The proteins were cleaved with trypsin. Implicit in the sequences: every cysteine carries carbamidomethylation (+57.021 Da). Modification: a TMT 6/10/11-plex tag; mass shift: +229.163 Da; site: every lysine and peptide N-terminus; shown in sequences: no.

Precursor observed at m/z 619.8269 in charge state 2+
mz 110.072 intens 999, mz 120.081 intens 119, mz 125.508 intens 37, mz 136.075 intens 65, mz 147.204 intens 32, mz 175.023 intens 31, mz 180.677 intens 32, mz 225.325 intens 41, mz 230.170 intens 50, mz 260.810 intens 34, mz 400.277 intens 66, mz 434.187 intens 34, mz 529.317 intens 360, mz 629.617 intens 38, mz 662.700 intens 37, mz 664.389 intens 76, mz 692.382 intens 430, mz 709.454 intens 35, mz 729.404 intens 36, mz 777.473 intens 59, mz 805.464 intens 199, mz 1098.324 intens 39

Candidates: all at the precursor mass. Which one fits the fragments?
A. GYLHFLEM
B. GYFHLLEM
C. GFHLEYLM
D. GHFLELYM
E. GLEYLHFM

E
Count the b and y ions that match: 0 for A, 0 for B, 0 for C, 0 for D and 5 for E.

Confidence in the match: high
Annotation:
- 110.072: Imm-H
- 692.382: b4
- 529.317: b3
- 805.464: b5
- 120.081: Imm-F
- 664.389: a4
- 400.277: b2
- 136.075: Imm-Y
- 777.473: a5
- 230.170: tag ion
- 434.187: y3